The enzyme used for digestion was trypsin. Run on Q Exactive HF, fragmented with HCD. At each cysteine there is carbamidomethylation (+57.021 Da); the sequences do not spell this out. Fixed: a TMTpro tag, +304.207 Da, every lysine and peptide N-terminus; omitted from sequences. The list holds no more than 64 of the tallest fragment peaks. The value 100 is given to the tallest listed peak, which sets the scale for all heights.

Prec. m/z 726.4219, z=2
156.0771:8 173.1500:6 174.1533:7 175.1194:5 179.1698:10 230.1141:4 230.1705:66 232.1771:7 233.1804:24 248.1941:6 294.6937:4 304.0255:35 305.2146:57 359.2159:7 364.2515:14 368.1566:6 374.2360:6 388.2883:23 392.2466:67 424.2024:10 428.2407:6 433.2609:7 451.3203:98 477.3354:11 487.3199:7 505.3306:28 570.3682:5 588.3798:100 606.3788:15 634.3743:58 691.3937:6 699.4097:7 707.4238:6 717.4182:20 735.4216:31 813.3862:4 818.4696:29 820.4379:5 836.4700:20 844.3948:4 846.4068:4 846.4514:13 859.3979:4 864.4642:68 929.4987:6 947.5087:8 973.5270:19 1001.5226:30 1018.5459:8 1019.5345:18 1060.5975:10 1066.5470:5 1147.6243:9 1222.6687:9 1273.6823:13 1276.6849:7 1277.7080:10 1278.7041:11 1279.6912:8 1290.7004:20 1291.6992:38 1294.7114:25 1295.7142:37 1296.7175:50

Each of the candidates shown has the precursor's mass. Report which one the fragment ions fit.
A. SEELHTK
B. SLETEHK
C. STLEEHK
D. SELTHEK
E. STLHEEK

B
Matches among the b and y ions: 4 for A, 12 for B, 10 for C, 8 for D and 6 for E.

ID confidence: almost certain
Peaks accounted for: tag ion at 305.2146, a1 at 364.2515, int TEH at 368.1566, b1 at 392.2466, y1 at 451.3203, a2 at 477.3354, b2-H2O at 487.3199, b2 at 505.3306, y2-H2O at 570.3682, y2 at 588.3798, a3 at 606.3788, b3 at 634.3743, y3-H2O at 699.4097, a4 at 707.4238, y3 at 717.4182, b4 at 735.4216, y4 at 818.4696, a5 at 836.4700, b5-H2O at 846.4514, b5 at 864.4642, y5-H2O at 929.4987, y5 at 947.5087, a6 at 973.5270, b6 at 1001.5226, y6 at 1060.5975